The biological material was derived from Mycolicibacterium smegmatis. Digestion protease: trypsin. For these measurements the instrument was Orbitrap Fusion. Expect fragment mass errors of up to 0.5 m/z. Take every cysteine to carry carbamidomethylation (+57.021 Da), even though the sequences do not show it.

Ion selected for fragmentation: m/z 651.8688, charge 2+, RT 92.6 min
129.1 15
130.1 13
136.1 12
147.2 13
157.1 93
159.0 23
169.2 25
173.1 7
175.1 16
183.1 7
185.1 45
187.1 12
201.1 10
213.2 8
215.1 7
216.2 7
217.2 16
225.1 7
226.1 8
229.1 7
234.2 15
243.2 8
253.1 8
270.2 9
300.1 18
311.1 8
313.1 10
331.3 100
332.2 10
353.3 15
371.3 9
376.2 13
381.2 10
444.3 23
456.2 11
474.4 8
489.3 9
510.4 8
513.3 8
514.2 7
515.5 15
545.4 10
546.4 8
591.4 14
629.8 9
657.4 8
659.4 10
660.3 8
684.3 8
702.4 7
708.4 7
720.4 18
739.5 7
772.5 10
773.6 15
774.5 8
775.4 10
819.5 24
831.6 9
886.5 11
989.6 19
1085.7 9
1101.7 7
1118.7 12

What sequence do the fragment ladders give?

Taking the precursor at m/z 651.8688 with its charge of 2+, we get a neutral mass of 1301.723 Da.

Take water plus a proton (19.018) as the start and read the y series from the C-terminus:
y1 147.2: +128.2 = K/Q
y2 234.2: +87.0 = S
y3 331.3: +97.1 = P
y4 444.3: +113.0 = L/I
y5 591.4: +147.1 = F
y6 720.4: +129.0 = E
y7 819.5: +99.1 = V
y9 989.6: +170.1 = a gap that could be A + V, or G + L/I
y10 1118.7: +129.1 = E
Last y ion to MH+: 184.0 = a gap that could be A + L/I, or P + S

Start at 1.007 (a proton) and follow the b series from the N-terminus:
b2 185.1: +184.1 = a gap that could be A + L/I, or P + S
b(n) 371.3: +186.2 = a gap that could be W, or A + D, or E + G, or S + V

Given the precursor mass, the b ion at 371.3 and the y ion at 989.6 break bonds that are 57.2 apart: G
Given the precursor mass, the b ion at 371.3 and the y ion at 819.5 break bonds that are 112.9 apart: L/I

From these steps alone: <184.1>EGLVEFLPS(K/Q). Leu and Ile weigh the same, so both are written L.

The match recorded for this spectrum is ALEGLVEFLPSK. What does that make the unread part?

184.1 = AL (calculated 184.121)
The peptide's calculated mass is 1301.723 Da.

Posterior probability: 0.99
What each peak is: 331.3 [y3] | 157.1 [a2] | 185.1 [b2] | 819.5 [y7] | 444.3 [y4] | 989.6 [y9] | 720.4 [y6] | 217.2 [y2-NH3] | 353.3 [b4-H2O] | 129.1 [y1-H2O] | 234.2 [y2] | 591.4 [y5] | 147.2 [y1] | 1118.7 [y10] | 456.2 [a5] | 371.3 [b4] | 1101.7 [y10-NH3] | 702.4 [y6-H2O]